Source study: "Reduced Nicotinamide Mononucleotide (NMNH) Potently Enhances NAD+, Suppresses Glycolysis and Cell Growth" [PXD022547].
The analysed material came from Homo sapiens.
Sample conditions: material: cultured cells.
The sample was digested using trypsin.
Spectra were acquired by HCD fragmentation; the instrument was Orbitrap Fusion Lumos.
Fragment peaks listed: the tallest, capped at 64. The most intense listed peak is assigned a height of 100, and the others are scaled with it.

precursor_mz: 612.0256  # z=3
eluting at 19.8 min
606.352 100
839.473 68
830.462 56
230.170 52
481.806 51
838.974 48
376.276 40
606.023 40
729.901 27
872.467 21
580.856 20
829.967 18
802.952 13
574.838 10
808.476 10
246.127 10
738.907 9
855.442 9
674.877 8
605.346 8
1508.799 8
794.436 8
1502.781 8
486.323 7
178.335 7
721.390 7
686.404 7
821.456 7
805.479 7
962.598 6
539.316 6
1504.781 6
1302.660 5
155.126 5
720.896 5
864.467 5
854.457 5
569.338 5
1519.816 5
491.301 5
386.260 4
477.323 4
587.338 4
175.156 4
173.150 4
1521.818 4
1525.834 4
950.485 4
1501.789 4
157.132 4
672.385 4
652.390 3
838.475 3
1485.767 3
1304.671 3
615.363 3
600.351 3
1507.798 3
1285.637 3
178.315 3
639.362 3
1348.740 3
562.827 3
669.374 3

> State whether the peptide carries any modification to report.
Yes, it has a TMT 6/10/11-plex tag on K2, a TMT 6/10/11-plex tag on K7 and a TMT 6/10/11-plex tag on K10.

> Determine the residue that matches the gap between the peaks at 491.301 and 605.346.
The residue mass of asparagine (N) is 114.043, which matches the gap of 114.045.

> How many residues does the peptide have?
The peptide is 10 residues long.

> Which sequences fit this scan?
#1 QK[+229.1629]AEADK[+229.1629]NDK[+229.1629] (prob. 0.99)

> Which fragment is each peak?
376.276  y1
491.301  y2
605.346  y3
962.598  y4
481.806  y4^2+
539.316  y5^2+
574.838  y6^2+
639.362  y7^2+
1348.740  y8
674.877  y8^2+
569.338  y9^3+
486.323  b2
686.404  b4
872.467  b6
615.363  b7^2+
672.385  b8^2+
729.901  b9^2+
587.338  y3-H2O
669.374  b4-NH3
854.457  b6-H2O
855.442  b6-NH3
720.896  b9-H2O^2+
721.390  b9-NH3^2+
606.023  parent-H2O^3+
606.352  parent-NH3^3+
230.170  whole tag